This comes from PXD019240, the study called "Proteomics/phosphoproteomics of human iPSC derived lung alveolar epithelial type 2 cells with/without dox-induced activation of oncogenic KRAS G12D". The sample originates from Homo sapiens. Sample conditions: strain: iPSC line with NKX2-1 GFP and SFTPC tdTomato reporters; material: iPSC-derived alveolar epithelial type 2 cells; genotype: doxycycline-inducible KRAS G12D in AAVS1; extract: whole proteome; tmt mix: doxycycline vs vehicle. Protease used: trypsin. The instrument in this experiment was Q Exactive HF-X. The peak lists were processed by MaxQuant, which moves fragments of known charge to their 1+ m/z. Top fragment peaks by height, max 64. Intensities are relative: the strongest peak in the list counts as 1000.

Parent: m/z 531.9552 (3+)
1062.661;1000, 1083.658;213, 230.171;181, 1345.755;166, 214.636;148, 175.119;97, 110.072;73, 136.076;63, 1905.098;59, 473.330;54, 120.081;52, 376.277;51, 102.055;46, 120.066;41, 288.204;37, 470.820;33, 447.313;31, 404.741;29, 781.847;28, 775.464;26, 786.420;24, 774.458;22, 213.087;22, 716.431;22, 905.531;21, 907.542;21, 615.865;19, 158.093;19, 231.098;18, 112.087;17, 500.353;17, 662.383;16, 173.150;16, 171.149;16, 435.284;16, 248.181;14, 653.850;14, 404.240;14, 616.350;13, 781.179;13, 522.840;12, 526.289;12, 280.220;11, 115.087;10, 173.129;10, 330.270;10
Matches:
1. [+229.1629]-K[+229.1629]PAGGVDFDET - very high
Molecular formula: C65[13C]8H114N14[15N]2O23
Calculated monoisotopic mass: 1592.8452 Da
Precursor error: -0.9 ppm
Matched intensity: 26%
Protein: Protein PAXX (PAXX, Q9BUH6)
Residues: 194-204
Species: Homo sapiens
Order taken from the database: K1-G5, V6-D7
Marked peaks: {"b7": 1083.658, "cleaved tag": 230.171, "b9": 1345.755, "immonium F": 120.081, "y1-H2O": 102.055, "y1": 120.066, "b8(2+)": 615.865, "y2-H2O": 231.098, "b5(2+)": 435.284}